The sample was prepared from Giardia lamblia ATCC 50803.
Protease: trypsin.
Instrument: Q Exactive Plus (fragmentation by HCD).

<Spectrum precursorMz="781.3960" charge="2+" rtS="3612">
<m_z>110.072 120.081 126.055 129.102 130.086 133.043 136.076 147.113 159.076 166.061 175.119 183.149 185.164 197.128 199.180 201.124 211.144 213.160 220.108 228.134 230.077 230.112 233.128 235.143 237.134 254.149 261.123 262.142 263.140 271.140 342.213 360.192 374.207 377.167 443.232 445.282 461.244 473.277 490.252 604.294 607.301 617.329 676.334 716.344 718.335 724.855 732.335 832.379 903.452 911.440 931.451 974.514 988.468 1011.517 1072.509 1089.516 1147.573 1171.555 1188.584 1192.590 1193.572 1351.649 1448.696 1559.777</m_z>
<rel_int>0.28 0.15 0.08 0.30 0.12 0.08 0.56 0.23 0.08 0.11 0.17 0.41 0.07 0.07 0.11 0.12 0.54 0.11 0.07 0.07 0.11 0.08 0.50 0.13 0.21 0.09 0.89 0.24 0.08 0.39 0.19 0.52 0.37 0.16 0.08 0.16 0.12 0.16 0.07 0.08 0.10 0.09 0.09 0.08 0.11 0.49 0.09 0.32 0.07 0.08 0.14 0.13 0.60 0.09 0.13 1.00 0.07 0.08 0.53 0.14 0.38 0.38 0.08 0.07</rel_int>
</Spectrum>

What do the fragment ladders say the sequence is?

Precursor m/z 781.3960 at 2+ works out to 1560.777 Da neutral mass.

y ions: C-terminus first, starting mass water plus a proton (19.018):
y1 147.113: +128.095 = K
y2 262.142: +115.029 = D
y3 377.167: +115.025 = D
y4 490.252: +113.085 = L/I
y5 604.294: +114.042 = N
y6 718.335: +114.041 = N
y7 832.379: +114.044 = N
y8 931.451: +99.072 = V
y9 988.468: +57.017 = G
y10 1089.516: +101.048 = T
y11 1188.584: +99.068 = V
y12 1351.649: +163.065 = Y
y13 1448.696: +97.047 = P
MH+ - last y ion: 113.09 = L/I

Reading the b ions from the N-terminus, with a proton (1.007) as the start:
b2 211.144: +210.137 = possibly L/I + P
b3 374.207: +163.063 = Y
b4 473.277: +99.070 = V

It matches IPYVTGVNNNLDDK, which is 1560.778 Da by calculation. These steps cannot tell L from I.

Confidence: very high, 99%
What each peak is:
* 129.102 = y1-18
* 130.086 = y1-17
* 136.076 = immonium Y
* 147.113 = y1
* 159.076 = TG internal
* 183.149 = a2
* 201.124 = VT internal
* 211.144 = b2
* 228.134 = NL internal
* 233.128 = PY-28 internal
* 235.143 = YV-28 internal
* 261.123 = PY internal
* 262.142 = y2
* 263.140 = YV internal
* 271.140 = GVN internal
* 360.192 = PYV internal
* 374.207 = b3
* 377.167 = y3
* 445.282 = a4
* 473.277 = b4
* 490.252 = y4
* 604.294 = y5
* 617.329 = PYVTGV internal
* 676.334 = y12^2
* 716.344 = y13-17^2
* 718.335 = y6
* 724.855 = y13^2
* 832.379 = y7
* 931.451 = y8
* 988.468 = y9
* 1089.516 = y10
* 1171.555 = y11-17
* 1188.584 = y11
* 1351.649 = y12
* 1448.696 = y13